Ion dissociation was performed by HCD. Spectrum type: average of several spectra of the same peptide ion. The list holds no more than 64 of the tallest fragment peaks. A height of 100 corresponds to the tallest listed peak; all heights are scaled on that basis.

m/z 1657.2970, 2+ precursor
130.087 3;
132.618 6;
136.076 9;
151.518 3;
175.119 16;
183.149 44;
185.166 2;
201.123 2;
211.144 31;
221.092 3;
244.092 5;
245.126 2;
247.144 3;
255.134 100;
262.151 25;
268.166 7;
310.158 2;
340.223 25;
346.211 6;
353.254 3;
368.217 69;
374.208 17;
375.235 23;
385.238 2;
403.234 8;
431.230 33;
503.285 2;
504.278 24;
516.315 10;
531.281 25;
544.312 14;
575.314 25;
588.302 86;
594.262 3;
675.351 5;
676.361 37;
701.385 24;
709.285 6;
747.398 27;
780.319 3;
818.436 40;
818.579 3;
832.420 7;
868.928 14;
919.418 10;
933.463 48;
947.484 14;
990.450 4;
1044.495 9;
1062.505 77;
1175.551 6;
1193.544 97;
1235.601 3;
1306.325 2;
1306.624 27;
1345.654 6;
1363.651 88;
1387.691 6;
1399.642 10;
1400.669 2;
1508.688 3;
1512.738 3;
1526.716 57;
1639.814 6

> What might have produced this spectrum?
VQYIEAWISGNGC(cam)VPIYGLMEDAATAEISR (confidence 99%)

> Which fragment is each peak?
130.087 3 none;
132.618 6 none;
136.076 9 imm(Y);
151.518 3 none;
175.119 16 y1;
183.149 44 int. PI-CO;
185.166 2 none;
201.123 2 int. IS;
211.144 31 int. PI;
221.092 3 int. YG;
244.092 5 none;
245.126 2 y2-NH3;
247.144 3 none;
255.134 100 none;
262.151 25 y2;
268.166 7 none;
310.158 2 none;
340.223 25 none;
346.211 6 none;
353.254 3 none;
368.217 69 none;
374.208 17 int. PIY;
375.235 23 y3;
385.238 2 none;
403.234 8 none;
431.230 33 int. PIYG;
503.285 2 none;
504.278 24 b4;
516.315 10 none;
531.281 25 none;
544.312 14 int. PIYGL;
575.314 25 y5;
588.302 86 none;
594.262 3 none;
675.351 5 int. PIYGLM;
676.361 37 y6;
701.385 24 none;
709.285 6 none;
747.398 27 y7;
780.319 3 none;
818.436 40 y8;
818.579 3 none;
832.420 7 none;
868.928 14 y16++;
919.418 10 none;
933.463 48 y9;
947.484 14 none;
990.450 4 none;
1044.495 9 y10-H2O;
1062.505 77 y10;
1175.551 6 none;
1193.544 97 y11;
1235.601 3 none;
1306.325 2 none;
1306.624 27 y12;
1345.654 6 none;
1363.651 88 y13;
1387.691 6 none;
1399.642 10 none;
1400.669 2 none;
1508.688 3 none;
1512.738 3 none;
1526.716 57 y14;
1639.814 6 none